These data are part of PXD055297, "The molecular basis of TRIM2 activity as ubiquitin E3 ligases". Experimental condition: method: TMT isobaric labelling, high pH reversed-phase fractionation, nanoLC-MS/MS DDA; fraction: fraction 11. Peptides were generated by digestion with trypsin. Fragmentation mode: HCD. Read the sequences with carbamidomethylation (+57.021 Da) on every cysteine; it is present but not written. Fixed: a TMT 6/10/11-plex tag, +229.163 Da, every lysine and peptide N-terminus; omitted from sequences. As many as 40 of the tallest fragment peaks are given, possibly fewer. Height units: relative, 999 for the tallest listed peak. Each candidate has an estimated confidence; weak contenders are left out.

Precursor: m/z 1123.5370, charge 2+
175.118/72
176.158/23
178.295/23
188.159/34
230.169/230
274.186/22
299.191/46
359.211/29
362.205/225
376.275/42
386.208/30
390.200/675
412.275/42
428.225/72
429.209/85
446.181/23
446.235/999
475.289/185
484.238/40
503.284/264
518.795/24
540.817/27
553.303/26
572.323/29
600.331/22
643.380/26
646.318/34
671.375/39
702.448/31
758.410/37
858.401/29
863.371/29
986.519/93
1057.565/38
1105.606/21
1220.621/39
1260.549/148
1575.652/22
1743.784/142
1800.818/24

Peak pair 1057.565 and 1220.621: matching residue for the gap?
Taking the difference yields 163.056, in agreement with tyrosine (Y), residue mass 163.063.

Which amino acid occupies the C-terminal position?
R (arginine).

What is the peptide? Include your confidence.
CIPASLDAYYSSQDPSSR - 0.99

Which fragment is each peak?
175.118 [y1], 230.169 [cleaved tag], 362.205 [a1], 390.200 [b1], 428.225 [y4-H2O], 429.209 [y4-NH3], 446.235 [y4], 475.289 [a2], 484.238 [int PASLD], 503.284 [b2], 600.331 [b3], 643.380 [a4], 671.375 [b4], 758.410 [b5], 863.371 [y8], 986.519 [b7], 1057.565 [b8], 1220.621 [b9], 1260.549 [y11], 1743.784 [y16], 1800.818 [b14]